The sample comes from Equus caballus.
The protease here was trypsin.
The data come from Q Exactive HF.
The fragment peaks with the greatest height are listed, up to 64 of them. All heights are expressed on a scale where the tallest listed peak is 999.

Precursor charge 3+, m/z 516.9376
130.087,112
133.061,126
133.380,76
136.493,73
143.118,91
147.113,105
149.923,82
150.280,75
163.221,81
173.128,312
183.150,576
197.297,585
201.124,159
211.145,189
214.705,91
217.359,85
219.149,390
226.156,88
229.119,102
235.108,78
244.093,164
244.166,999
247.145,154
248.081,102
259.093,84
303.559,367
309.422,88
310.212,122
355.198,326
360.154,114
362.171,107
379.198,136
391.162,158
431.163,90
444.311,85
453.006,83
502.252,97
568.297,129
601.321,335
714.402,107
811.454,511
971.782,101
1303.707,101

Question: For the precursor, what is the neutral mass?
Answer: The neutral mass is 1547.791 Da, from (m/z − 1.00728) × 3.

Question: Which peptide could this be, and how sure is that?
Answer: VFDQFTPLVEEPK
P(correct): 99%

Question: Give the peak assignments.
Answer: y1-NH3 = 130.087, y1 = 147.113, int PL-CO = 183.150, int VE-CO = 201.124, int PL = 211.145, a2 = 219.149, y2-H2O = 226.156, int VE = 229.119, int DQ = 244.093, y2 = 244.166, b2 = 247.145, int EE = 259.093, int PLV = 310.212, y3-H2O = 355.198, b3 = 362.171, int FDQ = 391.162, y4 = 502.252, int PLVEE = 568.297, y5 = 601.321, y6 = 714.402, y7 = 811.454

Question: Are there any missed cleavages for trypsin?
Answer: None.

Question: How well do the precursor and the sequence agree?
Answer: The computed m/z is 516.9363; the error is therefore +2.5 ppm.